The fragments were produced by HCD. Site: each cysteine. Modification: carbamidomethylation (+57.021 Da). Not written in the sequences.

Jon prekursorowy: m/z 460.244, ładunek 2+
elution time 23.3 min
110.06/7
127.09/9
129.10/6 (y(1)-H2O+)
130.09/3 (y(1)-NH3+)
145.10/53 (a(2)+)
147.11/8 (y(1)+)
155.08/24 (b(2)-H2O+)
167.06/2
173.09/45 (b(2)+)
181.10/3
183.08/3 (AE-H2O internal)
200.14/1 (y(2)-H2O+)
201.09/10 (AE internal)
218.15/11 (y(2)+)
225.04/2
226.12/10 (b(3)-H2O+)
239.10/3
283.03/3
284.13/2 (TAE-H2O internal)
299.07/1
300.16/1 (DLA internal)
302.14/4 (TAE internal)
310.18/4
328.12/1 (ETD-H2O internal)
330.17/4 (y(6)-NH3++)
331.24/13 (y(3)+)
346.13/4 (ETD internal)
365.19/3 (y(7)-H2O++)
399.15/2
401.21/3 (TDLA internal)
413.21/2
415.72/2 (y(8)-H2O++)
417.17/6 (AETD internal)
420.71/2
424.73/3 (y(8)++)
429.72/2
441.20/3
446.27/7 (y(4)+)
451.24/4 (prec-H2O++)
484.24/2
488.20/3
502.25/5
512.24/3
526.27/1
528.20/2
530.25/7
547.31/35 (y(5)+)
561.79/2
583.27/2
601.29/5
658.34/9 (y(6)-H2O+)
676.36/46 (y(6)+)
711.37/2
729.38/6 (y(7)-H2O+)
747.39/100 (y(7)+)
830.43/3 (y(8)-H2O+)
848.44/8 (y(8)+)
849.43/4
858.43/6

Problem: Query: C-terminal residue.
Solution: Lysine, symbol K.

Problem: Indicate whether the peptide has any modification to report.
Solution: None to report.

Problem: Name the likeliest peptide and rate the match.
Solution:
* ATAETDLAK (0.99)

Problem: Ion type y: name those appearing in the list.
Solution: y1, y2, y3, y4, y5, y6, y7 and y8.

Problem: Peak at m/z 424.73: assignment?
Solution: m/z 424.73: y(8)++, the last 8 residues (TAETDLAK), charge 2+.

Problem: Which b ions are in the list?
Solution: b2.

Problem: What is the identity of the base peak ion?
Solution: At m/z 747.39: y(7)+, corresponding to the last 7 residues (AETDLAK), charge 1+.